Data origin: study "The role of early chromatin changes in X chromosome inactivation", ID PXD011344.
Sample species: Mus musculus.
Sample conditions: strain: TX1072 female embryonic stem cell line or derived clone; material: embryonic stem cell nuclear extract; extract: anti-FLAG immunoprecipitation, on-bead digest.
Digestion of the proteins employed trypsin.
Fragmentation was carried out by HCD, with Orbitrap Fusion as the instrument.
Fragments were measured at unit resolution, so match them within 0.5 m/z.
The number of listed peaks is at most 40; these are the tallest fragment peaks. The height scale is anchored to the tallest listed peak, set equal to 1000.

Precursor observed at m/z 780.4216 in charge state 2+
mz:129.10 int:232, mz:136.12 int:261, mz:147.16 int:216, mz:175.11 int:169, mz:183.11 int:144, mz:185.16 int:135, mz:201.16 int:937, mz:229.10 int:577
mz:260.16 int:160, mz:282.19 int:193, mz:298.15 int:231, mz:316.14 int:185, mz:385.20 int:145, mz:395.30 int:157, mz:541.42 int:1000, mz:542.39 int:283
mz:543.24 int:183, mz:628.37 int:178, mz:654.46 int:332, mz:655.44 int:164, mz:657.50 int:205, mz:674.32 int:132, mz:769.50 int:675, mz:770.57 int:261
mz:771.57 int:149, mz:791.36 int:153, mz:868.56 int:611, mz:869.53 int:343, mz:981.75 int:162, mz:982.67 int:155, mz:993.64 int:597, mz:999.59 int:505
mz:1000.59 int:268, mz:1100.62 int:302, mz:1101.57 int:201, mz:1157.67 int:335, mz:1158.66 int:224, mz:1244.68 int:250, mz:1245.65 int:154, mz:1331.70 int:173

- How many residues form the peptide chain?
  Length: 15 residues.

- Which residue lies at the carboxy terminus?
  That is lysine (K).

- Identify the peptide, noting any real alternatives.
  1. DLSSGTMVDIPALIK: 99%

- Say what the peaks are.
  {"y1-18": 129.10, "y1": 147.16, "a2": 201.16, "b2": 229.10, "y2": 260.16, "b3-18": 298.15, "b3": 316.14, "b4-18": 385.20, "y5": 541.42, "y5 isotope": 542.39, "y6": 654.46, "y6 isotope": 655.44, "y13-18(2+)": 657.50, "b7-18": 674.32, "y7": 769.50, "y7 isotope": 770.57, "b8": 791.36, "y8": 868.56, "y8 isotope": 869.53, "y9": 999.59, "y9 isotope": 1000.59, "y10": 1100.62, "y10 isotope": 1101.57, "y11": 1157.67, "y11 isotope": 1158.66, "y12": 1244.68, "y12 isotope": 1245.65, "y13": 1331.70}

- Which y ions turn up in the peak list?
  y1, y2, y5, y6, y7, y8, y9, y10, y11, y12 and y13.

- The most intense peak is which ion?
  m/z 541.42 = y5; the last 5 residues (PALIK), charge 1+.